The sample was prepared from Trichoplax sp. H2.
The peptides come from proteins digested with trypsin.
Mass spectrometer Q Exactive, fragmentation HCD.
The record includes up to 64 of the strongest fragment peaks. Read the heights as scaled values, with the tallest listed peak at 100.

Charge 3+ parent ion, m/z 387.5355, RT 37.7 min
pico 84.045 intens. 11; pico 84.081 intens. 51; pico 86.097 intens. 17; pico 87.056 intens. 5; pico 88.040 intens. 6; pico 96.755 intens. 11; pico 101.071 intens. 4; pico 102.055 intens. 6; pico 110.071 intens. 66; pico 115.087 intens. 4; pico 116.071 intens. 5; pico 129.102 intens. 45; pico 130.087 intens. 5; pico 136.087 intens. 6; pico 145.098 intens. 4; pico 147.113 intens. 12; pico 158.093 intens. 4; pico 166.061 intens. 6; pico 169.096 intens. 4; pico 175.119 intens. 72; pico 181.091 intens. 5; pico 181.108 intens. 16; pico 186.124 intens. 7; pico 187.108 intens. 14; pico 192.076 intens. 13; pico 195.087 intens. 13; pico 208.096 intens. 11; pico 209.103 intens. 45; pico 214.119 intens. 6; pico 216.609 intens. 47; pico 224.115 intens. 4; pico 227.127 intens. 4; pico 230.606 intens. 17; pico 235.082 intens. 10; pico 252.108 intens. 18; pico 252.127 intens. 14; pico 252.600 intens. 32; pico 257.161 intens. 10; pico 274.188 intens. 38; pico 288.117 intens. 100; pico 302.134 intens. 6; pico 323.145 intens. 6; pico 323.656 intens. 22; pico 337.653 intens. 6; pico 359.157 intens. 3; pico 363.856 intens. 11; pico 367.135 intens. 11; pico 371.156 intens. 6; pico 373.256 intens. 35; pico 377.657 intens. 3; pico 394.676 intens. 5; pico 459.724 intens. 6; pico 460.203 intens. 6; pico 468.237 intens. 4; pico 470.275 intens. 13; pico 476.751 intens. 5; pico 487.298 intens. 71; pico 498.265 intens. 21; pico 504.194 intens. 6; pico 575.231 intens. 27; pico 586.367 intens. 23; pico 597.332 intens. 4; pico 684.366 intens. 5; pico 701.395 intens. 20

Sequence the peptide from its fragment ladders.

In neutral form, the 3+ precursor at m/z 387.5355 has a mass of 1159.585 Da.

We read the y series from the C-terminus, starting from water plus a proton (19.018):
y1 175.119: +156.101 = R
y2 274.188: +99.069 = V
y3 373.256: +99.068 = V
y4 487.298: +114.042 = N
y5 586.367: +99.069 = V
y6 701.395: +115.028 = D
From: last y ion; to: whole peptide (MH+); difference: 459.20 = a gap (residues unknown)

From the N-terminus, the b series, with one proton (1.007) as its origin:
b2 209.103: +208.096 = possibly A + H (order not shown)
b3 323.145: +114.042 = N
b4 460.203: +137.058 = H
b5 575.231: +115.028 = D

Together the steps give <208.096>NHDVNVVR, with each open stretch written as its mass.

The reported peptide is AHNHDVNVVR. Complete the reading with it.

Gap 208.096 -> AH (208.096)
The whole peptide comes to 1159.585 Da, against 1159.585 measured.

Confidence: very strong, 99%
Peak labels: 87.056 [imm N] | 88.040 [imm D] | 110.071 [imm H] | 158.093 [y_1-NH3] | 175.119 [y_1] | 181.108 [a_2] | 186.124 [int(VN-CO)] | 209.103 [b_2] | 214.119 [int(VN)] | 224.115 [int(HN-CO)] | 230.606 [b_4 2+] | 252.108 [int(HN)] | 257.161 [y_2-NH3] | 274.188 [y_2] | 288.117 [b_5 2+] | 323.145 [b_3] | 337.653 [b_6 2+] | 363.856 [y_9 3+] | 367.135 [int(NHD)] | 373.256 [y_3] | 394.676 [b_7 2+] | 460.203 [b_4] | 468.237 [y_8-NH3 2+] | 470.275 [y_4-NH3] | 476.751 [y_8 2+] | 487.298 [y_4] | 504.194 [int(HNHD)] | 575.231 [b_5] | 586.367 [y_5] | 684.366 [y_6-NH3] | 701.395 [y_6]